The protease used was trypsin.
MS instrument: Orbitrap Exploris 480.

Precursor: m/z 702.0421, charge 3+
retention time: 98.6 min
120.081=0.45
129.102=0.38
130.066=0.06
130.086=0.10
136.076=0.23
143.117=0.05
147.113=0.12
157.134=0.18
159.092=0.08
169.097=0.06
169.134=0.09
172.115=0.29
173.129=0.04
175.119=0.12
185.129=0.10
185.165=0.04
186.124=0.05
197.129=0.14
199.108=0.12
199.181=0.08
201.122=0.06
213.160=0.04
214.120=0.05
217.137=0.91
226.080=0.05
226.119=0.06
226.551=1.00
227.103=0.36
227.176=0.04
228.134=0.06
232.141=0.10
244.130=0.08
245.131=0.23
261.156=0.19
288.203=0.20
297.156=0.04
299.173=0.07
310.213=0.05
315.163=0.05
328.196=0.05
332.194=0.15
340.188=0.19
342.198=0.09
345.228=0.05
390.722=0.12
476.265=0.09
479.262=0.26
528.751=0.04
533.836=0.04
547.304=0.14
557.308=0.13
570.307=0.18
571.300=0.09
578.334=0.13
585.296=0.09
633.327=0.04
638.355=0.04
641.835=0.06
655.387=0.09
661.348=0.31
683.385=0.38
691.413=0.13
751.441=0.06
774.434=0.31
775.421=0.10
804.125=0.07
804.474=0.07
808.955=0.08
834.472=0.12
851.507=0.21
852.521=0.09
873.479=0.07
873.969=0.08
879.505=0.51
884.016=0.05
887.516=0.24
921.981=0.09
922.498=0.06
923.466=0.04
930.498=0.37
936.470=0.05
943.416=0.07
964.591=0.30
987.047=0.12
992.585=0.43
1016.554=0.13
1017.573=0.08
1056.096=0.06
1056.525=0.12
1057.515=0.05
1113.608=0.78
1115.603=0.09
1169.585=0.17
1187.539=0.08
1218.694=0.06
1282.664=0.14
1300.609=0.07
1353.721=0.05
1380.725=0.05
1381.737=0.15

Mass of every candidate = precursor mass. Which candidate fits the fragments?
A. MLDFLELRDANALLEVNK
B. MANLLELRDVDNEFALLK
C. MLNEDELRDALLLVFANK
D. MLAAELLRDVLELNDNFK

The answer is C. Matched fragment ions of the b and y series: 6 for A, 3 for B, 15 for C and 4 for D.

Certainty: 99%
Labelled peaks: 120.081 (F immonium) | 129.102 (y1-H2O) | 130.086 (y1-NH3) | 147.113 (y1) | 217.137 (a2) | 244.130 (y2-NH3) | 245.131 (b2) | 261.156 (y2) | 315.163 (y3-NH3) | 332.194 (y3) | 479.262 (y4) | 578.334 (y5) | 691.413 (y6) | 751.441 (y13++) | 808.955 (y14++) | 873.479 (y15++) | 921.981 (y16-NH3++) | 922.498 (b16++) | 930.498 (y16++) | 987.047 (y17++) | 1187.539 (b10) | 1300.609 (b11)